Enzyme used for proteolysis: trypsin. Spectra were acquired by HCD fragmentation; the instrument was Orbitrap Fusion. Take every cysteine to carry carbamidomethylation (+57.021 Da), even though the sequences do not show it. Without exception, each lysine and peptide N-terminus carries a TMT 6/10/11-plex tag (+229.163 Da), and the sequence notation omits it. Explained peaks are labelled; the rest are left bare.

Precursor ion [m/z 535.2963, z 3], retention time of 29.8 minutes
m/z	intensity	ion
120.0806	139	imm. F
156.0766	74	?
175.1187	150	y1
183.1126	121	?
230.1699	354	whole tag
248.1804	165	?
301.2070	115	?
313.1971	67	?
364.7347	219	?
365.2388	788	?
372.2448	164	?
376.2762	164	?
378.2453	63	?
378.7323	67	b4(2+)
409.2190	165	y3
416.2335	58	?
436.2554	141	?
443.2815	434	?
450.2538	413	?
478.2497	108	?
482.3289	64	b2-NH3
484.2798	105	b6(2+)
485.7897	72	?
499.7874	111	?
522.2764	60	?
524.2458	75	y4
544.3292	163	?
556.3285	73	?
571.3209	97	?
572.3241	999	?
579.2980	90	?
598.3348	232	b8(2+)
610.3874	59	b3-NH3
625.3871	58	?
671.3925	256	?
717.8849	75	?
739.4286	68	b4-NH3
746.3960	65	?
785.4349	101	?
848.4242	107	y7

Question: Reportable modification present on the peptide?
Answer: Nope.

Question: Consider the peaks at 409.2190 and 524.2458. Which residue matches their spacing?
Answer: The gap comes to 115.0268. The residue that fits is aspartate (D), residue mass 115.0269.

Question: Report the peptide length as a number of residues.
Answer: 11 residues long.

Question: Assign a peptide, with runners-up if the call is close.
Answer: RLQEPNLDFSR, firm

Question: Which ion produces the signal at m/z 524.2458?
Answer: m/z 524.2458 is labelled y4, which refers to the last 4 residues (DFSR), charge 1+.